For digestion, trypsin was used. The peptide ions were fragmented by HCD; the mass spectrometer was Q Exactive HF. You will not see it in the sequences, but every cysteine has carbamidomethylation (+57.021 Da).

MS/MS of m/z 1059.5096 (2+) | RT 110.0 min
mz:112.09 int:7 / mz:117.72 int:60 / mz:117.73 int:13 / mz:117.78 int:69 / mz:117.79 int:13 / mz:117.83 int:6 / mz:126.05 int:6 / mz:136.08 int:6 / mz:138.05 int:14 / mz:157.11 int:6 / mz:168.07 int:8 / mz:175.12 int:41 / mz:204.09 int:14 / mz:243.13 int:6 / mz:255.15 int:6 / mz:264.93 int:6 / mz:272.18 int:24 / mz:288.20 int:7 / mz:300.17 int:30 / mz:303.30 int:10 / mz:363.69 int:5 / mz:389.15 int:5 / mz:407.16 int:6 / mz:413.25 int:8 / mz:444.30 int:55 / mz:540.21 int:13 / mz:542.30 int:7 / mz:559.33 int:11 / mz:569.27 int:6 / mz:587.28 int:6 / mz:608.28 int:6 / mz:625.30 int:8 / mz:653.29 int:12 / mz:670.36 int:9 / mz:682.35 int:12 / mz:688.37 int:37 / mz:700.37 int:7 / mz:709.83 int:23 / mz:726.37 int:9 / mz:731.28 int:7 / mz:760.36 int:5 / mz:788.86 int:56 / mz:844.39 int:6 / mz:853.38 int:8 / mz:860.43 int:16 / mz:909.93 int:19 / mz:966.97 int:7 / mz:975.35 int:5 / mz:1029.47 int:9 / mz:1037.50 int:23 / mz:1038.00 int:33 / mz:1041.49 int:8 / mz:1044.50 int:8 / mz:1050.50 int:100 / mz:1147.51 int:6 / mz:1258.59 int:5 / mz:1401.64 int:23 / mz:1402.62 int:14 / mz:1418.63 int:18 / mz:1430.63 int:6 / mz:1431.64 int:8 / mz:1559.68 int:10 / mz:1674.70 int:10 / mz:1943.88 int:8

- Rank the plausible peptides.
    WLLEGTPSSASEGDEDLRR, 99%

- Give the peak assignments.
  y1 175.12
y3 444.30
y4 559.33
y5 688.37
y7 860.43
y13 1418.63
y13^2 709.83
y14^2 760.36
y15^2 788.86
y16^2 853.38
y17^2 909.93
b2 300.17
b3 413.25
b4 542.30
b6 700.37
b12 1258.59
b14 1430.63
b15 1559.68
b16 1674.70
b18 1943.88
y1-18 157.11
y5-18 670.36
y13-17 1401.64
y16-18^2 844.39
b6-18 682.35
a2 272.18
prec-18^2 1050.50
internal LE 243.13
imm. R-17 112.09
b14 13C 1431.64

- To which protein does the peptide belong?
  Paralemmin-1 (PALM, O75781), residues 54 to 72.

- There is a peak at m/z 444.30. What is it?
  What appears at m/z 444.30 is y3, namely the last 3 residues (LRR), charge 1+.

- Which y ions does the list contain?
  y1, y3, y4, y5, y7, y13, y14, y15, y16 and y17.

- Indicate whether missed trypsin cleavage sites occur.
  missed=1; after R18.